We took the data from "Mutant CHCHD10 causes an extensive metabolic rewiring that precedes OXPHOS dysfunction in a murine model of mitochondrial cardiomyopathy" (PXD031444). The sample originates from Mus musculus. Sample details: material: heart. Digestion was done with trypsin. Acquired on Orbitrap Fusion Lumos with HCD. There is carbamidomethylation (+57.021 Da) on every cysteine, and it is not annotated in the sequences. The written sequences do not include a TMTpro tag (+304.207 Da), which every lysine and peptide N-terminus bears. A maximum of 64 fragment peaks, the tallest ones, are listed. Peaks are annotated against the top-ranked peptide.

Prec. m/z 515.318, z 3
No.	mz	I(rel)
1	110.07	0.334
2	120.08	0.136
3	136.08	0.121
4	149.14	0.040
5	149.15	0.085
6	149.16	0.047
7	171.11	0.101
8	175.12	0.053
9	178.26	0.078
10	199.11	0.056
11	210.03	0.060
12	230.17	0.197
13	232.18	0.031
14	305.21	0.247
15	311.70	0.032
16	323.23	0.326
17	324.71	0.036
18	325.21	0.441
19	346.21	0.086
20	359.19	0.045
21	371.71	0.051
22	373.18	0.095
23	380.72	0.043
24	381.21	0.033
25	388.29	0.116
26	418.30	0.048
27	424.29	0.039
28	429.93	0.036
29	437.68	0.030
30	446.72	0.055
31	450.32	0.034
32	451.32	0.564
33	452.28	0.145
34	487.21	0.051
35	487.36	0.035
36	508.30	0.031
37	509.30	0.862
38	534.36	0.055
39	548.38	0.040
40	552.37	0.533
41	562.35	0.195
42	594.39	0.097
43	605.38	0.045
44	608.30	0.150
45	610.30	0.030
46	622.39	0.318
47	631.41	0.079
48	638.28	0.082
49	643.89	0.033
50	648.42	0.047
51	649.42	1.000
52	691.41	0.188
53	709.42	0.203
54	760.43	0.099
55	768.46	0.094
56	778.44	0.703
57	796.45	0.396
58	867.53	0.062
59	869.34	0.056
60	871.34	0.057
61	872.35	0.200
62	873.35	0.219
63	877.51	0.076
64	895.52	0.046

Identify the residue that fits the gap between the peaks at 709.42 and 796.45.
A gap of 87.03 fits serine (S), residue mass 87.03.

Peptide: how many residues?
It has 9 residues.

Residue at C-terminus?
K, that is, lysine.

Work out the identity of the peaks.
mz,ion
120.08,immonium F
171.11,GI internal
199.11,PT internal
305.21,intact tag
325.21,y3²⁺
424.29,a1
451.32,y1
452.28,b1
509.30,b2
534.36,y2-H2O
552.37,y2
594.39,a3
622.39,b3
631.41,y3-H2O
649.42,y3
691.41,b4-H2O
709.42,b4
768.46,a5
778.44,b5-H2O
796.45,b5
867.53,a6
877.51,b6-H2O
895.52,b6

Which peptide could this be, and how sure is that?
1. FGISSVPTK (prob. 0.99)

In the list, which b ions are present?
b1, b2, b3, b4, b5 and b6.